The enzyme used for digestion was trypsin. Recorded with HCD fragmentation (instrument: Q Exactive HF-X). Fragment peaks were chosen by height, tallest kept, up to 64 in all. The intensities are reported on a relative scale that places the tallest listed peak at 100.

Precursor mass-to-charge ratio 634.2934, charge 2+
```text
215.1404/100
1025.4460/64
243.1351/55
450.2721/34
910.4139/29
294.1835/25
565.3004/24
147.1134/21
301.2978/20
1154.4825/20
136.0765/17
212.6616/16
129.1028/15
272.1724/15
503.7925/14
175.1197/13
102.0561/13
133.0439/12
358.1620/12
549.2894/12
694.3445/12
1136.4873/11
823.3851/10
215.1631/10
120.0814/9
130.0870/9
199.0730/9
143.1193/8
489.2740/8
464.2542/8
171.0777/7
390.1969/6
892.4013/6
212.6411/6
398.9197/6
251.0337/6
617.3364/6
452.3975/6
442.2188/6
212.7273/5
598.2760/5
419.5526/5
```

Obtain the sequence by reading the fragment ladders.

The precursor, m/z 634.2934 with charge state 2+, has neutral mass 1266.572 Da.

y-ion series, C-terminus onward, starting at 19.018 (water plus a proton):
y1 147.1134: +128.0956 = K
y2 294.1835: +147.0701 = F
y 450.2721: +156.0886 = possibly R, or G + V (order not shown)
y 565.3004: +115.0283 = a mass that would fit D
y 694.3445: +129.0441 = E
y 823.3851: +129.0406 = E
y 910.4139: +87.0288 = S
y 1025.4460: +115.0321 = D
y 1154.4825: +129.0365 = E
From the final y ion to the whole peptide (MH+): 113.10 = L/I

Reading from the N-terminal end, the b series starts at a proton (1.007):
b2 243.1351: +242.1278 = possibly E + L/I, or K + N (order not shown)
b3 358.1620: +115.0269 = D

These steps get as far as LEDSEE<gap 115.0283><gap 156.0886>FK, leaving the gaps open. Mass does not tell L from I, so L stands for either.

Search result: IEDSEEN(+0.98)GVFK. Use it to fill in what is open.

N(+0.98) accounts for the 115.0283 gap (calc. 115.027).
GV accounts for the 156.0886 gap (calc. 156.090).
Peptide mass: 1266.562 Da (calculated).

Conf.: confident
Assignments: 102.0561 = immonium E, 120.0814 = immonium F, 129.1028 = y1-H2O, 130.0870 = y1-NH3, 147.1134 = y1, 215.1404 = a2, 243.1351 = b2, 294.1835 = y2, 358.1620 = b3, 450.2721 = y4, 565.3004 = y5, 694.3445 = y6, 823.3851 = y7, 892.4013 = y8-H2O, 910.4139 = y8, 1025.4460 = y9, 1136.4873 = y10-H2O, 1154.4825 = y10